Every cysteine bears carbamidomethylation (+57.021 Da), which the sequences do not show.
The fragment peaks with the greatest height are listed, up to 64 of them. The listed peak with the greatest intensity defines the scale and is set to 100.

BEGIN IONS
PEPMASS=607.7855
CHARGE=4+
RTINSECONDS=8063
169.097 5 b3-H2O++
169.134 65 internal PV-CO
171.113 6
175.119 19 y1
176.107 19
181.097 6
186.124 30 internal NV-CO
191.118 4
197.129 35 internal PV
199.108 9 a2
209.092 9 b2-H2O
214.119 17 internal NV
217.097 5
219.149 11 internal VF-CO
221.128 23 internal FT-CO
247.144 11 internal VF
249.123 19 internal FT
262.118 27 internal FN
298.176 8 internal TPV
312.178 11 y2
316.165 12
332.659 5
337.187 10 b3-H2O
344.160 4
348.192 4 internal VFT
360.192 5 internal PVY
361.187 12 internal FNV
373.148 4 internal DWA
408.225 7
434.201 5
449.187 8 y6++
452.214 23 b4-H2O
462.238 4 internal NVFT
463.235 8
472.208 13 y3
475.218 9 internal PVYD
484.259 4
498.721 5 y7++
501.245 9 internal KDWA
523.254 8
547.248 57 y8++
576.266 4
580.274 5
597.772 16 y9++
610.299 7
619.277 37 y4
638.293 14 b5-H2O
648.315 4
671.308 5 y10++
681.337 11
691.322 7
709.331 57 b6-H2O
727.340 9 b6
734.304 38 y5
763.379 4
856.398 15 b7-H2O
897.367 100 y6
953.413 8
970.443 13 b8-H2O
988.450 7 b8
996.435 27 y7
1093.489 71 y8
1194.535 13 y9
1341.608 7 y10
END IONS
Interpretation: EPKDWAFNVFTPVYDFCHR (firm, 99%)
PTMs: only the fixed ones
Precursor error: +0.9 ppm
Explained intensity: 86%
Backbone bonds with an ion: 12 of 18
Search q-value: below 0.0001
Source protein: Ribosomal protein S8 (LtaPh_1808100, A0A640KDX6)
Precursor neutral mass: 2427.113 Da
Order taken from the database: E1-A6, F7-N8

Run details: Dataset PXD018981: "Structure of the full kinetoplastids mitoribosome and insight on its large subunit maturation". The study covers Leishmania tarentolae and Trypanosoma cruzi cruzi. The protein sample was treated with trypsin for digestion. Acquisition: HCD on Q Exactive.